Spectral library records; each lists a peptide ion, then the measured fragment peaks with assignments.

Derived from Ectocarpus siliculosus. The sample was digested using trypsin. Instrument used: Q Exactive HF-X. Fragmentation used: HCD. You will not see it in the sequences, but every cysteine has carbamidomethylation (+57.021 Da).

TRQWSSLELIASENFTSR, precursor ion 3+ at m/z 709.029
<pre>
147.11[22],
159.09[12] = immonium W,
171.11[8],
173.13[91],
175.12[24] = y1,
185.09[9],
187.11[11],
187.14[8],
199.18[15],
201.12[39],
202.11[16],
215.14[10] = int. LE-CO,
219.15[13],
231.10[9],
243.13[11] = int. LE,
247.14[10],
249.09[10],
262.14[24],
277.08[17],
348.15[10],
361.21[15],
363.20[8] = y3,
369.18[9] = b3-NH3,
494.74[18] = b8++,
508.28[20],
510.27[9] = y4,
551.29[11] = b9++,
572.30[8] = b4,
576.79[14],
579.31[28],
601.27[10],
608.79[19],
624.31[31] = y5,
678.39[18],
746.35[15] = b6,
753.35[20] = y6,
754.34[8],
822.38[9] = y7-H2O,
825.44[13],
826.46[13],
840.38[76] = y7,
843.40[11],
855.40[48],
859.44[17] = b7,
875.42[16],
876.40[9],
891.43[8],
893.41[9] = y8-H2O,
894.40[10] = y8-NH3,
911.42[100] = y8,
918.41[16],
919.42[17],
940.48[33],
960.49[8] = a8,
972.46[9],
988.48[85] = b8,
1016.56[9],
1024.51[28] = y9,
1069.53[29],
1073.57[8] = a9,
1101.57[58] = b9,
1137.59[8] = y10,
1152.57[17],
1216.56[29]
</pre>
Conf.: 99%

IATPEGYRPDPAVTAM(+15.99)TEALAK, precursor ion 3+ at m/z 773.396
<pre>
173.09[20] = int. AT,
175.12[8],
185.13[100] = b2,
199.11[14] = int. TP,
218.15[19] = y2,
227.10[9] = int. PE,
241.15[9],
242.15[8],
286.18[32] = b3,
331.24[10] = y3,
402.27[13] = y4,
408.19[19],
449.71[10],
458.71[8],
476.24[9] = y9++,
485.22[7],
492.23[22],
541.77[17] = b10-H2O++,
542.76[15],
555.31[13],
583.29[10],
589.27[9],
592.29[13],
630.33[10],
632.36[14] = y6,
678.34[19] = y19+++,
682.32[8],
706.35[12],
715.40[10] = y7-CH4SO,
718.31[7],
745.34[28],
755.32[8],
756.34[10],
757.36[8],
764.42[8],
779.40[21] = y7,
783.93[11],
786.44[11] = y8-CH4SO,
815.37[37],
832.45[61],
834.46[13],
850.43[23] = y8,
851.89[8],
852.41[8],
871.96[9] = y17-CH4SO++,
887.49[16] = y9-CH4SO,
903.96[22] = y17++,
916.41[11],
936.48[8] = y18-CH4SO++,
951.48[42] = y9,
968.48[14] = y18++,
983.46[17],
985.01[50] = y19-CH4SO++,
1017.00[89] = y19++,
1035.53[12] = y20-CH4SO++,
1050.55[10] = y10,
1067.53[22] = y20++,
1082.53[16] = b10-H2O,
1084.52[9],
1103.05[13] = y21++,
1154.64[14] = y12-CH4SO,
1183.58[9],
1218.64[31] = y12,
1219.66[17]
</pre>
Conf.: 99%

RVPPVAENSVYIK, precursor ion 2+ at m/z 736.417
<pre>
102.06[8] = immonium E,
110.07[15],
120.08[20],
129.10[67] = y1-H2O,
130.09[33] = y1-NH3,
136.08[100] = immonium Y,
143.12[6] = int. VA-CO,
147.11[97] = y1,
157.11[13],
171.11[7] = int. VA,
175.12[25],
201.09[9] = int. AE,
212.10[7],
228.14[7],
228.18[9] = a2,
239.12[8],
242.19[9] = y2-H2O,
249.16[17],
256.18[27] = b2,
260.20[59] = y2,
271.18[6],
302.28[6],
326.15[9],
336.12[6],
374.25[32],
375.22[6] = b7++,
423.26[57] = y3,
432.24[10] = b8++,
439.23[13],
449.21[6],
453.26[10],
466.75[54] = b9-H2O++,
475.76[47] = b9++,
502.79[8],
507.29[7],
510.27[6],
516.29[44] = b10-H2O++,
525.29[9] = b10++,
549.35[11] = b5,
552.32[6],
606.33[6],
606.82[18] = b11++,
608.84[9] = y11++,
620.39[12] = b6,
621.37[35],
705.39[8] = y6-H2O,
718.37[13],
719.39[9],
727.40[8] = precursor-H2O++,
727.91[24] = precursor-NH3++,
749.43[15] = b7,
863.47[8] = b8,
932.50[19] = b9-H2O,
950.51[25] = b9,
1019.55[6],
1021.58[25] = a10,
1032.54[6] = b10-NH3,
1049.58[77] = b10,
1184.64[21] = a11,
1212.64[77] = b11,
1216.66[18] = y11,
1297.72[18] = y12-H2O,
1298.74[11],
1325.73[33] = b12
</pre>
Conf.: 99%